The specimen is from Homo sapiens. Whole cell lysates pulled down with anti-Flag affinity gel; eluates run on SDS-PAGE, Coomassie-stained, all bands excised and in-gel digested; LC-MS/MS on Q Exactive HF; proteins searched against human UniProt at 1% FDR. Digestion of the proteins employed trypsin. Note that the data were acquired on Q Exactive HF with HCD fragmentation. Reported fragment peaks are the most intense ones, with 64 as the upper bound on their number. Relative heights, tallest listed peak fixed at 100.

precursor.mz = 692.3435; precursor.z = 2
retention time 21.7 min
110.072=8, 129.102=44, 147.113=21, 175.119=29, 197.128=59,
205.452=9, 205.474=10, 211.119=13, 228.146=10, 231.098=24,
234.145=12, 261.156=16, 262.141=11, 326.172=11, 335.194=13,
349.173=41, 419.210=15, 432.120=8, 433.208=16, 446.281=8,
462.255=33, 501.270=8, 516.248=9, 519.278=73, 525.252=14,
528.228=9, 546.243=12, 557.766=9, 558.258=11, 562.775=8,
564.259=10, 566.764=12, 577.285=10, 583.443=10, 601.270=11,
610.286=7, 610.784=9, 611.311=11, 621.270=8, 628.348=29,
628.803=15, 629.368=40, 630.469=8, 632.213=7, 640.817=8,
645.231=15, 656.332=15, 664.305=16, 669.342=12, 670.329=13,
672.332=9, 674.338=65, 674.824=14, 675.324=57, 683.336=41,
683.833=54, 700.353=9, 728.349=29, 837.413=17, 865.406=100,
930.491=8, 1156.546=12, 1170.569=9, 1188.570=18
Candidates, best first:
1. ARHFSEHPSTSK [99%]
PTMs: none; Chemical formula: C59H90N20O19; Bond coverage: 6 of 11; Protein match: 17S U2 SnRNP complex component HTATSF1 (HTATSF1, O43719); Precursor neutral mass: 1382.672 Da
Interpreted peaks: 147.113 is y1, 234.145 is y2, 335.194 is y3, 519.278 is y5, 656.332 is y6, 1156.546 is y10, 228.146 is b2, 728.349 is b6, 865.406 is b7, 433.208 is b7++, 525.252 is b9++, 129.102 is y1-H2O, 501.270 is y5-H2O, 211.119 is b2-NH3, 516.248 is b9-H2O++, 566.764 is b10-H2O++, 610.286 is b11-H2O++, 700.353 is a6, 837.413 is a7, 683.336 is prec-H2O++, 683.833 is prec-NH3++, 110.072 is imm H, 610.784 is b11-H2O++ 13C